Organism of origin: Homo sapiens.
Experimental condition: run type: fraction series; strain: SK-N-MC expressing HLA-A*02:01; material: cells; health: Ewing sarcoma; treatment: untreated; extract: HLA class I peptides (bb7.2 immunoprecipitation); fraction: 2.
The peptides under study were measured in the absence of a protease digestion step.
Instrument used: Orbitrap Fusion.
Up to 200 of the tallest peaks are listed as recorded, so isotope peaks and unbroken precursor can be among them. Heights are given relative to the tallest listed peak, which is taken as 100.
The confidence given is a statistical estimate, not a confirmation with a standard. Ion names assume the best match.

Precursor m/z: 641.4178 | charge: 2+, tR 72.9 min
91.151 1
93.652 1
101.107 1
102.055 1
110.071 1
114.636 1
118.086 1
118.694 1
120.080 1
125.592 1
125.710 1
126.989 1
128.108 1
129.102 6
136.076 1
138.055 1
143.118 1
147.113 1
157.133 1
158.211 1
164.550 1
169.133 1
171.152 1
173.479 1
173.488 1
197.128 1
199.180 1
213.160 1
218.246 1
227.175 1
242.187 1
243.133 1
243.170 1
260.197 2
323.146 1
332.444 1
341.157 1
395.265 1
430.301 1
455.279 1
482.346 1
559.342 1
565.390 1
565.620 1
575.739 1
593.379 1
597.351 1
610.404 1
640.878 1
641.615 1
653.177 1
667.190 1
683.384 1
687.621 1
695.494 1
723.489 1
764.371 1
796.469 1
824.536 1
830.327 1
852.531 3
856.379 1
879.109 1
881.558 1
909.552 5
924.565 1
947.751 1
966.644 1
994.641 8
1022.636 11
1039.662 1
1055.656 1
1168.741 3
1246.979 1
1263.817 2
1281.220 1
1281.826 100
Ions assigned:
- y2 +KL, 260.197
- y4 +GL, 430.301
- y5 +E, 559.342
- y9, 1055.656
- y10 +L, 1168.741
- b2 +LL, 227.175
- b4 +VR, 482.346
- b5 +Q, 610.404
- b6 +I, 723.489
- b7 +E, 852.531
- b8 +G, 909.552
- b8^2, 455.279
- b9 +L, 1022.636
- y2-H2O, 242.187
- y2-NH3, 243.170
- b5-NH3, 593.379
- a2, 199.180
- a6, 695.494
- a7, 824.536
- a8, 881.558
- a9, 994.641
- parent, 1281.826
- immonium K, 101.107
- immonium E, 102.055
Best candidate: LLVRQIEGLKL (confidence 90%)
Elemental formula: C59H108N16O15; Calculated mass: 1280.8180 Da; Precursor error: +2.4 ppm; Protein's organism: Homo sapiens; Stretches of unproven order: V3-R4, K10-L11